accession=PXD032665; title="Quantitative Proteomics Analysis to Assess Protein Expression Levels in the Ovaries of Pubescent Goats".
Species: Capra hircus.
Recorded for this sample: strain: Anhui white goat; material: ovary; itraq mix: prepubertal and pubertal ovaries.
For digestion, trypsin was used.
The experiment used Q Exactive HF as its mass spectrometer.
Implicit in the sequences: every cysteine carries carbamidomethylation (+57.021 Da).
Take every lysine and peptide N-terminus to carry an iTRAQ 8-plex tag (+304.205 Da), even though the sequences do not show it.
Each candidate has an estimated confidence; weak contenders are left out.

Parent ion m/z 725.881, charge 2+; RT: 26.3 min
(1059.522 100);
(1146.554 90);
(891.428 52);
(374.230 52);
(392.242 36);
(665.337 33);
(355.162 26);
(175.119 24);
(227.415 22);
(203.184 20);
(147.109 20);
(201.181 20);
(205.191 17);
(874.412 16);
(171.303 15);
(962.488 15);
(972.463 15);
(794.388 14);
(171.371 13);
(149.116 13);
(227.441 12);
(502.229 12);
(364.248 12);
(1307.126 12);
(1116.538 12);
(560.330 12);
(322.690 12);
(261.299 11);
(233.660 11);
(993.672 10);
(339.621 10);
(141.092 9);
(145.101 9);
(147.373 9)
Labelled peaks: 175.119 y1 +R, 665.337 y5, 794.388 y6 +E, 891.428 y7 +P, 962.488 y8 +A, 1059.522 y9 +P, 392.242 b1 +S, 560.330 b3 +PA, 874.412 y7-NH3, 364.248 a1, 355.162 internal PEQ, 502.229 internal PEQF
Proposed sequence: SPAPEQFQSR, 99%
Modifications: only the fixed ones; Chemical formula: C56[13C]7H99N18[15N]O20; Theoretical neutral mass: 1449.7519 Da; Intensity explained: 46%; Cleavages seen: 6 of 9; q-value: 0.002